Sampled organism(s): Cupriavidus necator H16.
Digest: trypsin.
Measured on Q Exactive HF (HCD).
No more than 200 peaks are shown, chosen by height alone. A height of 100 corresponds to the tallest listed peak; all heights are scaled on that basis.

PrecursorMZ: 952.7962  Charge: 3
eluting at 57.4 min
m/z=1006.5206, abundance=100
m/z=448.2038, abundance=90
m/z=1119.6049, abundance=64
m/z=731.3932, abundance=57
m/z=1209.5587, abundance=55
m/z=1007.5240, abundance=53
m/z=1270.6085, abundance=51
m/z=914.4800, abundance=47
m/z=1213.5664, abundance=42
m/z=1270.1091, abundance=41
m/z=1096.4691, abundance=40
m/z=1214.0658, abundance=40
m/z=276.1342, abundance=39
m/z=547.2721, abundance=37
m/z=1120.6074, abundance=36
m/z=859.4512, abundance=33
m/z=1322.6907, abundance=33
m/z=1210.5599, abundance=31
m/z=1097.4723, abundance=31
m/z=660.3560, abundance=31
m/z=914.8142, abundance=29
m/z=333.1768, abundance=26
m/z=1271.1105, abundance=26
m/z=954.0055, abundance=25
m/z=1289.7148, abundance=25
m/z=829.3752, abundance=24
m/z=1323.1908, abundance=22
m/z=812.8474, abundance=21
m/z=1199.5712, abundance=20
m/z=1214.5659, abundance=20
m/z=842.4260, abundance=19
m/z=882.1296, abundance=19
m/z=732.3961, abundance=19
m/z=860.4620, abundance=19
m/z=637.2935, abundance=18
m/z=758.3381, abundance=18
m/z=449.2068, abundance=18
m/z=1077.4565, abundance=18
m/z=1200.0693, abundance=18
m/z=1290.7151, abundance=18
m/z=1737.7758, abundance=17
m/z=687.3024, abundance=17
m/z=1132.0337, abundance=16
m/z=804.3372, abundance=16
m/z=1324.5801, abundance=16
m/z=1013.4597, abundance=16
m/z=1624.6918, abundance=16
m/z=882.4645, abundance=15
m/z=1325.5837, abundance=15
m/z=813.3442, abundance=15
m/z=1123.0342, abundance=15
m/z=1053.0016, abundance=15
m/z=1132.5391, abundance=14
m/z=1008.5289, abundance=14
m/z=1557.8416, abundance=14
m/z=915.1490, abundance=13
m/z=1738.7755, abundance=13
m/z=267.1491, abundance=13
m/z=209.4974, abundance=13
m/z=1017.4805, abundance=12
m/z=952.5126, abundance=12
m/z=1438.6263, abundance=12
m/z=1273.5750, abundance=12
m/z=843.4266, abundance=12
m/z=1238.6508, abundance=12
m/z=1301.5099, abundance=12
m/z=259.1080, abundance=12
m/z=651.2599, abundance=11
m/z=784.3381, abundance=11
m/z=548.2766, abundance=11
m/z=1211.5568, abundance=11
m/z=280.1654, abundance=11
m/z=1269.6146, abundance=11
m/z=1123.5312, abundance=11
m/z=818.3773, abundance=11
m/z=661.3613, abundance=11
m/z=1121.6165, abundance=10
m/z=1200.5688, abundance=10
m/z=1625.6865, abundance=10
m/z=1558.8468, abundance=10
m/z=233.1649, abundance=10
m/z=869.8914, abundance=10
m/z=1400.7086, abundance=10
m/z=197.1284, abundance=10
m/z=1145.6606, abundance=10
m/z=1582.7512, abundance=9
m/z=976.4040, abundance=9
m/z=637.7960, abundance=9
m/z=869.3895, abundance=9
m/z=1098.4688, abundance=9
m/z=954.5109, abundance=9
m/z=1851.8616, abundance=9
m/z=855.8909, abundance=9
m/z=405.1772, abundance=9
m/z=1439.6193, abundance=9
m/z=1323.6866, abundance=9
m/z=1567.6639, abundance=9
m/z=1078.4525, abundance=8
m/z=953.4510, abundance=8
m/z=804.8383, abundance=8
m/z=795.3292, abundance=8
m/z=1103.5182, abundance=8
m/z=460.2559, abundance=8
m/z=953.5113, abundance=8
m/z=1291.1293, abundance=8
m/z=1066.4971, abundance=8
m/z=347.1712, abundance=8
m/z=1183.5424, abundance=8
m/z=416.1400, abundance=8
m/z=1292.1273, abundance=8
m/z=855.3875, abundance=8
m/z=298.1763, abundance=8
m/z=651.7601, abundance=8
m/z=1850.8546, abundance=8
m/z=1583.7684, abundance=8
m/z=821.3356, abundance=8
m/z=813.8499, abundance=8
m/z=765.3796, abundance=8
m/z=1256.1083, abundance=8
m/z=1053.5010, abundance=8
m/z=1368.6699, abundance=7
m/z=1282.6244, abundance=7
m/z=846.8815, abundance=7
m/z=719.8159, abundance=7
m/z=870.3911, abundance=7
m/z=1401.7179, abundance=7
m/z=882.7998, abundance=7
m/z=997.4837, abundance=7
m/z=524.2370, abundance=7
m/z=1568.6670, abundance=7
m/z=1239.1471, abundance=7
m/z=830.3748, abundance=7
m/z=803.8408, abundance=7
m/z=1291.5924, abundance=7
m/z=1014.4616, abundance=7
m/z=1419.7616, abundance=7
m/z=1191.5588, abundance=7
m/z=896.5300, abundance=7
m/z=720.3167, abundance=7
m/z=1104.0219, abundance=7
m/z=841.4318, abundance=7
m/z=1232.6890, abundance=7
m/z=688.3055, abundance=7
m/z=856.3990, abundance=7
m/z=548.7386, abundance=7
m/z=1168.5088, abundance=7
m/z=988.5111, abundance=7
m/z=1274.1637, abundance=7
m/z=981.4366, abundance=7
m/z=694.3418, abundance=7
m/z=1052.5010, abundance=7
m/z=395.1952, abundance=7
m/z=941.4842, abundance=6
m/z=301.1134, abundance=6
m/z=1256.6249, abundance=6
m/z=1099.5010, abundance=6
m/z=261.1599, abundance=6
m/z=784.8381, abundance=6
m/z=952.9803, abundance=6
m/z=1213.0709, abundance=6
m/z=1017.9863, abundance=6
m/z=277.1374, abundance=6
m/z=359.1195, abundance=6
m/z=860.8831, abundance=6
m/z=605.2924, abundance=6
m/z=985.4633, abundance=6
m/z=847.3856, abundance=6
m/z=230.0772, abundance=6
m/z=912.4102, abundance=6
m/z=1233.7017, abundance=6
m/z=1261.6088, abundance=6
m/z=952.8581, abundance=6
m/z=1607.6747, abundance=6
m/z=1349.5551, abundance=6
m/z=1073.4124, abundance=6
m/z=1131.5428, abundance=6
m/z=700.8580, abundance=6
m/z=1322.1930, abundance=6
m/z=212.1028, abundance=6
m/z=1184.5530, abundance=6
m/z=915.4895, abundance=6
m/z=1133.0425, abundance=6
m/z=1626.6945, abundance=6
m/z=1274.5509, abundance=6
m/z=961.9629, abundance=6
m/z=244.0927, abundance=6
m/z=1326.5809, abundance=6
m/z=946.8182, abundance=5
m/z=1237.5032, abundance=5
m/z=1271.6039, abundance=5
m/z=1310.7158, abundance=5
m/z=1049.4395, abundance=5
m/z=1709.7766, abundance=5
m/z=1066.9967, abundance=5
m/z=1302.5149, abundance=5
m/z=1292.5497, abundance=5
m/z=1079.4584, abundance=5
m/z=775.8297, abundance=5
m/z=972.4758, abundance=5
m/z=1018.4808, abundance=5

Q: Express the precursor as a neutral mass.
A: 2855.367 Da [(m/z − 1.00728) × 3].

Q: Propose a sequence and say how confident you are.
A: FQEQERYDIN[Deamidated]NEGLLFQALVN[Deamidated]GEK
Estimated confidence: 0.95

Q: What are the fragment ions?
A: 230.0772 internal N[Deamidated]N | 233.1649 internal LF-CO | 244.0927 internal NE | 259.1080 b2-NH3 | 261.1599 internal LF | 276.1342 b2 | 277.1374 b2 isotope | 301.1134 internal NEG | 333.1768 y3 | 347.1712 internal FQA | 359.1195 internal N[Deamidated]NE | 405.1772 b3 | 416.1400 internal N[Deamidated]NEG | 448.2038 y4 | 449.2068 y4 isotope | 460.2559 internal LFQA | 547.2721 y5 | 548.2766 y5 isotope | 548.7386 b8++ | 660.3560 y6 | 661.3613 y6 isotope | 719.8159 b11++ | 720.3167 b11++ isotope | 731.3932 y7 | 732.3961 y7 isotope | 775.8297 b12-NH3++ | 784.3381 b12++ | 784.8381 b12++ isotope | 803.8408 b13-H2O++ | 804.3372 b13-NH3++ | 804.8383 b13-NH3++ isotope | 812.8474 b13++ | 813.3442 b13++ isotope | 813.8499 b13++ 2nd isotope | 818.3773 b6 | 842.4260 y8-NH3 | 843.4266 y8-NH3 isotope | 859.4512 y8 | 860.4620 y8 isotope | 860.8831 b14-NH3++ | 869.3895 b14++ | 869.8914 b14++ isotope | 870.3911 b14++ 2nd isotope | 953.4510 a7 | 981.4366 b7 | 988.5111 y9-H2O | 1006.5206 y9 | 1007.5240 y9 isotope | 1008.5289 y9 2nd isotope | 1096.4691 b8 | 1097.4723 b8 isotope | 1098.4688 b8 2nd isotope | 1119.6049 y10 | 1120.6074 y10 isotope | 1121.6165 y10 2nd isotope | 1209.5587 b9 | 1210.5599 b9 isotope | 1211.5568 b9 2nd isotope | 1232.6890 y11 | 1233.7017 y11 isotope | 1289.7148 y12 | 1290.7151 y12 isotope | 1324.5801 b10 | 1325.5837 b10 isotope | 1326.5809 b10 2nd isotope | 1438.6263 b11 | 1439.6193 b11 isotope | 1567.6639 b12 | 1568.6670 b12 isotope | 1607.6747 b13-NH3 | 1624.6918 b13 | 1625.6865 b13 isotope | 1626.6945 b13 2nd isotope | 1709.7766 a14 | 1737.7758 b14 | 1738.7755 b14 isotope | 1850.8546 b15 | 1851.8616 b15 isotope

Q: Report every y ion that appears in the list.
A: y3, y4, y5, y6, y7, y8, y9, y10, y11 and y12.